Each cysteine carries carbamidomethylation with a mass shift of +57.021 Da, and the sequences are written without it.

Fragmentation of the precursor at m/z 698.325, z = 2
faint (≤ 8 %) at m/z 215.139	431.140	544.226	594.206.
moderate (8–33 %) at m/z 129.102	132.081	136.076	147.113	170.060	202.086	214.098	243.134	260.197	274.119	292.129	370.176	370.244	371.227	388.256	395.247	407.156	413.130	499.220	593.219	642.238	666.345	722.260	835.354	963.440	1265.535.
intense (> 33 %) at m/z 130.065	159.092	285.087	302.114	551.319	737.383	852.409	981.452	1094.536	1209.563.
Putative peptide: WDIEDADYQLK, probability 0.99
PTMs: none | Elemental formula: C63H90N14O22 | Residues whose order the peaks leave open: none
Peak annotations: 129.102 -> y1-H2O, 136.076 -> imm. Y, 147.113 -> y1, 159.092 -> imm. W, 215.139 -> internal IE-CO, 243.134 -> internal IE, 260.197 -> y2, 274.119 -> a2, 292.129 -> internal YQ, 302.114 -> b2, 370.244 -> y3-H2O, 371.227 -> y3-NH3, 388.256 -> y3, 407.156 -> internal DYQ, 431.140 -> internal EDAD, 551.319 -> y4, 666.345 -> y5, 737.383 -> y6, 852.409 -> y7, 963.440 -> y8-H2O, 981.452 -> y8, 1094.536 -> y9, 1209.563 -> y10

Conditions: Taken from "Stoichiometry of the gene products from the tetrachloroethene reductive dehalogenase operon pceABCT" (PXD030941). enzyme=trypsin. Which instrument? Orbitrap Exploris 480.